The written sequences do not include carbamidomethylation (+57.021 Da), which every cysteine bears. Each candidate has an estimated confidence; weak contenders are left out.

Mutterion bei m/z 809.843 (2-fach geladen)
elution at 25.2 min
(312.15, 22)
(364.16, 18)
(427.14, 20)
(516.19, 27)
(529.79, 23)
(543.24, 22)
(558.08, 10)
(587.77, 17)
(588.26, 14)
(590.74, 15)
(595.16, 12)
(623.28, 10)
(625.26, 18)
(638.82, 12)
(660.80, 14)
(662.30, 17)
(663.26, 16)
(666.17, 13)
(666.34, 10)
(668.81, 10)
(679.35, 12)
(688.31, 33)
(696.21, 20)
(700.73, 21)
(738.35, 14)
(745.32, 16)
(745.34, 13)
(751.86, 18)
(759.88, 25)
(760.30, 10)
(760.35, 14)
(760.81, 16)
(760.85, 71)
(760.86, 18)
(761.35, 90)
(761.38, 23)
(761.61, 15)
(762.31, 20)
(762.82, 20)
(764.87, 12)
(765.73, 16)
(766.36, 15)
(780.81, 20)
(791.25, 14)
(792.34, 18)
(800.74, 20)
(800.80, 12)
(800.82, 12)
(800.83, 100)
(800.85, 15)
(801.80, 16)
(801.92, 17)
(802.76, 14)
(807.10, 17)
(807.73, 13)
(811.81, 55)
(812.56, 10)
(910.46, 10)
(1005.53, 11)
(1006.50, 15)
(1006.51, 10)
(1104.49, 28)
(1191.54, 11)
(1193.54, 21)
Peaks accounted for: 587.77 y10++; 745.32 y13++; 516.19 b5; 1191.54 b11; 660.80 b12++; 738.35 y6-H3PO4; 638.82 y12-H3PO4++; 760.85 p-H3PO4++; 800.83 p-H2O++; 761.35 p-H3PO4++ isotope
Possible peptides:
  EDAEAPGIRDHES[+79.9663]L	99%
Formula: C63H100N19O29P
Calculated mass: 1617.6672 Da
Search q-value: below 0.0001
Protein match: Hepatoma-derived growth factor (HDGF, P51858)
Protein positions: 227-240
Precursor neutral mass: 1617.671 Da
Residues whose order the peaks leave open: D2-E4, P6-H11, S13-L14

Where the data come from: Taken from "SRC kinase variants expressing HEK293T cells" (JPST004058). Sample source (organism): Homo sapiens. The sample: strain: HEK293T; material: cell lysate; extract: TiO2 phosphopeptide enrichment. Digested with trypsin.